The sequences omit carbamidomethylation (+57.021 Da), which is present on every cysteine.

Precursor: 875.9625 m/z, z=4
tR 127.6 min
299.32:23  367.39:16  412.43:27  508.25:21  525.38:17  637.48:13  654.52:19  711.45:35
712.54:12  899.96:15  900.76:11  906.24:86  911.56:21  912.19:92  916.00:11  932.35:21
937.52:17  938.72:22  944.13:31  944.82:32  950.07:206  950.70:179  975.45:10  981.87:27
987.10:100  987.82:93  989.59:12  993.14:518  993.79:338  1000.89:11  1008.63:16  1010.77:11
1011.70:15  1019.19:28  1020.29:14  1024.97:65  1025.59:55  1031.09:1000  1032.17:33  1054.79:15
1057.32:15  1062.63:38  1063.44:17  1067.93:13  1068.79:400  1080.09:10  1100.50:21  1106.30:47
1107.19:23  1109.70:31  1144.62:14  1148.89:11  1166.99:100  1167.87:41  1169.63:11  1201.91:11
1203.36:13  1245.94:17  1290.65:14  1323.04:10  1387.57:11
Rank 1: ANLLLEDQNGTPQEDINRQELTAILHQLEGK
Estimated confidence: strong
Modifications: none
Mass error: +8.6 ppm
Explained intensity: 35%
From protein: Arginine--tRNA ligase (argS, Q6MLI2)
Measured neutral mass: 3499.821 Da
Peaks accounted for:
299.32:23[b3]  367.39:16[?]  412.43:27[b4]  508.25:21[?]  525.38:17[?]  637.48:13[?]  654.52:19[?]  711.45:35[y6]
712.54:12[y6 isotope]  899.96:15[?]  900.76:11[?]  906.24:86[?]  911.56:21[?]  912.19:92[?]  916.00:11[?]  932.35:21[y16^2]
937.52:17[?]  938.72:22[?]  944.13:31[?]  944.82:32[?]  950.07:206[y25^3]  950.70:179[?]  975.45:10[?]  981.87:27[?]
987.10:100[y26-18^3]  987.82:93[?]  989.59:12[?]  993.14:518[y26^3]  993.79:338[b9-18]  1000.89:11[?]  1008.63:16[?]  1010.77:11[?]
1011.70:15[?]  1019.19:28[?]  1020.29:14[?]  1024.97:65[?]  1025.59:55[?]  1031.09:1000[?]  1032.17:33[?]  1054.79:15[?]
1057.32:15[?]  1062.63:38[?]  1063.44:17[?]  1067.93:13[?]  1068.79:400[?]  1080.09:10[?]  1100.50:21[?]  1106.30:47[y29^3]
1107.19:23[?]  1109.70:31[y10]  1144.62:14[?]  1148.89:11[?]  1166.99:100[y20^2]  1167.87:41[?]  1169.63:11[?]  1201.91:11[?]
1203.36:13[?]  1245.94:17[?]  1290.65:14[?]  1323.04:10[?]  1387.57:11[?]

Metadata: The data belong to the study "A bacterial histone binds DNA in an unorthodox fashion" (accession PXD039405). Conditions of this sample: organism: Bdellovibrio bacteriovorus; material: cells; extract: sucrose gradient top fraction (soluble cytosolic proteins); method: LTQ Orbitrap Velos, CID, 120 min stepped gradient. Cleaved with trypsin. Precursors were fragmented using CID. Fragment m/z values are accurate only to about 0.5.